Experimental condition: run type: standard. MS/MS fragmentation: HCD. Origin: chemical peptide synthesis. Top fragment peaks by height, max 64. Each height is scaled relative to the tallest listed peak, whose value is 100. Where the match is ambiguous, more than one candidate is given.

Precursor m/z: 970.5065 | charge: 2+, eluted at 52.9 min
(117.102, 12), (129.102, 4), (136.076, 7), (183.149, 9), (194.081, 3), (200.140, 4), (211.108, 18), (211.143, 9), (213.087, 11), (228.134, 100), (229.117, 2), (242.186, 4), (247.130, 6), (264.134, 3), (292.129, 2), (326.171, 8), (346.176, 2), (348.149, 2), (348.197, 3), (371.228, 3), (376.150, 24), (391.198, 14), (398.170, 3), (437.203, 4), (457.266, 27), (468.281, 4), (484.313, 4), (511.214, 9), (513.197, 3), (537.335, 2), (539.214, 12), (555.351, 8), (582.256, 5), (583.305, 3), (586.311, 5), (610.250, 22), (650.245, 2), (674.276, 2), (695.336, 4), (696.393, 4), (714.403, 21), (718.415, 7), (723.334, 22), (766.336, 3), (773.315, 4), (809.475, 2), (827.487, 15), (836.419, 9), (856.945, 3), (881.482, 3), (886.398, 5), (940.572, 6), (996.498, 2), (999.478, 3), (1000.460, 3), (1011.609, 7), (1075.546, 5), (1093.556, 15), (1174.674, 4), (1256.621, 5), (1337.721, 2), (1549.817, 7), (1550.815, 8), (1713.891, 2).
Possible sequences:
#1 VQYPDYYAIIKEPIDL (confidence 0.99)
Precursor error: +0.3 ppm; Bond coverage: 10 of 15; Measured neutral mass: 1938.998 Da; Residues the ladder does not order: V1-Q2, P4-Y6, P13-I14, D15-L16
Fragment ions:
  247.130 y2
  457.266 y4
  586.311 y5
  714.403 y6
  827.487 y7
  940.572 y8
  1011.609 y9
  1174.674 y10
  1549.817 y13
  856.945 y14^2
  228.134 b2
  391.198 b3
  766.336 b6
  229.117 y2-H2O
  696.393 y6-H2O
  809.475 y7-H2O
  211.108 b2-NH3
  200.140 a2
  183.149 internal-PI-CO
  211.143 internal-PI
  213.087 internal-PD
  242.186 internal-IK
  264.134 internal-QY-CO
  292.129 internal-QY
  326.171 internal-PID
  371.228 internal-IKE
  376.150 internal-YPD
  398.170 internal-YYA
  468.281 internal-IKEP
  484.313 internal-IIKE
  513.197 internal-DYYA
  539.214 internal-YPDY
  610.250 internal-PDYYA
  723.334 internal-PDYYAI
  136.076 Imm-Y
  1550.815 y13 isotope